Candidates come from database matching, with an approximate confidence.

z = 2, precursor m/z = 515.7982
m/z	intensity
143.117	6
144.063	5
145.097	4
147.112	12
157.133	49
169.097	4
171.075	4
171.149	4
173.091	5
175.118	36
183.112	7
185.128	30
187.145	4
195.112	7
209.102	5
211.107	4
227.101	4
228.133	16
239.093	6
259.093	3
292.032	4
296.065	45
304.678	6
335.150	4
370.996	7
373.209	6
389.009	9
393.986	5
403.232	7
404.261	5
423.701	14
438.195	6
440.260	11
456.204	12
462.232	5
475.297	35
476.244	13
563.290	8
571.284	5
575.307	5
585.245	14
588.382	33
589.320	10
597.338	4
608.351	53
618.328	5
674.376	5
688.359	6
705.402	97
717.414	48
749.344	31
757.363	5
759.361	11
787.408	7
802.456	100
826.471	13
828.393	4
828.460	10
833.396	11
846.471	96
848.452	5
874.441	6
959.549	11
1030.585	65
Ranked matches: {"ALEELATKR": 0.99}
Monoisotopic mass: 1029.5819 Da | Error: -0.0 ppm | Share of listed intensity explained: 34% | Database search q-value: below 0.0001 | Protein: Tubulin polymerization-promoting protein family member 3 (TPPP3, Q9BW30) | Protein's organism: Homo sapiens | Measured neutral mass: 1029.582 Da
Marked peaks:
y1: 175.118
y3: 404.261
y4: 475.297
y5: 588.382
y7: 846.471
y8: 959.549
b2: 185.128
y7-H2O: 828.460
a2: 157.133
precursor: 1030.585

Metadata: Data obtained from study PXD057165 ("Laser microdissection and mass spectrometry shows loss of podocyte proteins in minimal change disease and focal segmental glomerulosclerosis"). Organism of origin: Homo sapiens. Protease used: trypsin. The data come from Q Exactive.